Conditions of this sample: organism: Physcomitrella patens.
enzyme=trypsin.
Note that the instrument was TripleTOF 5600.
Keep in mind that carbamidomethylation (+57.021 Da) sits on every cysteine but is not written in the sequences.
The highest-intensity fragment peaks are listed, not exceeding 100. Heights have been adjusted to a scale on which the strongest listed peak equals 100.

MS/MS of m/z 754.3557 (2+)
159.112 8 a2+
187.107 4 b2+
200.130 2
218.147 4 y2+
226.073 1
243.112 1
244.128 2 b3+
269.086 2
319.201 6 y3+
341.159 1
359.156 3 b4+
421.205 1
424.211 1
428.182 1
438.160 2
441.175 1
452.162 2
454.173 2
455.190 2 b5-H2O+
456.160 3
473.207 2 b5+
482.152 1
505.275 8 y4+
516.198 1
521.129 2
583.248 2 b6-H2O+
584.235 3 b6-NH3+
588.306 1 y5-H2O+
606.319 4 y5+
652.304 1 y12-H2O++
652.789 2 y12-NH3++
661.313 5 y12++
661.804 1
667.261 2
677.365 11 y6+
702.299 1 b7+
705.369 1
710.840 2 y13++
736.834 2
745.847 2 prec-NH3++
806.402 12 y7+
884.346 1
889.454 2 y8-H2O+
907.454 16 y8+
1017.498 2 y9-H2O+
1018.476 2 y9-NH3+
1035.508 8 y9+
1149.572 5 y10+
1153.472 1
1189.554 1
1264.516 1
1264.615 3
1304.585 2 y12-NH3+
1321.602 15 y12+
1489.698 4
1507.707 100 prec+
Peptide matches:
#1 SVGDNQTEATWTAK (99%)
Formula: C63H98N18O25 | Monoisotopic mass: 1506.6951 Da | Mass error: +1.2 ppm | Bonds covered: 12 of 13 | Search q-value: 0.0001 | Order not fixed by the main ion series: A13-K14